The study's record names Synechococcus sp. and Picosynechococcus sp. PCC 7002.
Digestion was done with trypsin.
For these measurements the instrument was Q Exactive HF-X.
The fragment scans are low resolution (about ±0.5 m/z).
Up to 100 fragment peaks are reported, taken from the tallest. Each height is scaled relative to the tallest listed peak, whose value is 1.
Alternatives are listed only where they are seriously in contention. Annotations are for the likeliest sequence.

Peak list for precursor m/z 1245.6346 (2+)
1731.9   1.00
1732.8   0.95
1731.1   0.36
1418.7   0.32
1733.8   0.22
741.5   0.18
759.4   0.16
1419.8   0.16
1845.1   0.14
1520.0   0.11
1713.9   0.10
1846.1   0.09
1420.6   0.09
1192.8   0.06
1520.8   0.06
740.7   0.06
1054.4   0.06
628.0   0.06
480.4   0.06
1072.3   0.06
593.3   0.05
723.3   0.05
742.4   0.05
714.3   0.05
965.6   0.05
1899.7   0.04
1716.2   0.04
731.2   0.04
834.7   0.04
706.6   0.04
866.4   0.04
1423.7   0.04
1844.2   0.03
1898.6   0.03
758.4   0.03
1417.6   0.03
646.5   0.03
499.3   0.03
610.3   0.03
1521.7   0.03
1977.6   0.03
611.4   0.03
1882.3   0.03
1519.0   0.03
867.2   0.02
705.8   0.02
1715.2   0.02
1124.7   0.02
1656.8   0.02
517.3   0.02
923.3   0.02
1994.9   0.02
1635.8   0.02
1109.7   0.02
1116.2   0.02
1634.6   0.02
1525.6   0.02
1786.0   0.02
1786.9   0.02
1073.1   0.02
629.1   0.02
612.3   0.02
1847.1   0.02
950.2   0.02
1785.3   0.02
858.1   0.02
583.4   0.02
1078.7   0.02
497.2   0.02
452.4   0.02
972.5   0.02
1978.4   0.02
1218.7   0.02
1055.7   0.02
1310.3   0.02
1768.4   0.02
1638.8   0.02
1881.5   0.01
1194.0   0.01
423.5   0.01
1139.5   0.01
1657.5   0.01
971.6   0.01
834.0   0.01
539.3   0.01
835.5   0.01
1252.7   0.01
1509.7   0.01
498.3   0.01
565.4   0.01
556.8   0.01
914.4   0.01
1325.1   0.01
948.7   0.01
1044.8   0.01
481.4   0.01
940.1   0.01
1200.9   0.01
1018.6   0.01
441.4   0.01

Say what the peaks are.
y4 480.4
y5 593.3
y6 706.6
y7 834.7
y8 965.6
y10 1192.8
y12 1418.7
y13 1520.0
y15 1731.9
y16 1845.1
y16(2+) 923.3
y21(2+) 1124.7
b7 646.5
b8 759.4
b16 1656.8
y15-H2O 1713.9
b8-H2O 741.5
b11-H2O 1054.4
y4 13C 481.4
b8-H2O 13C 742.4
y7 13C 835.5
y12 13C 1419.8
y13 13C 1520.8
y15 13C 1732.8
y16 13C 1846.1

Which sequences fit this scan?
LEAGGSMLPDTPENLMQIIGIYK [secure, 99%]

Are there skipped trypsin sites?
It has none.

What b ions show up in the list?
b7, b8 and b16.

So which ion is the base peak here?
You are looking at y15 at m/z 1731.9, which corresponds to the last 15 residues (PDTPENLMQIIGIYK), charge 1+.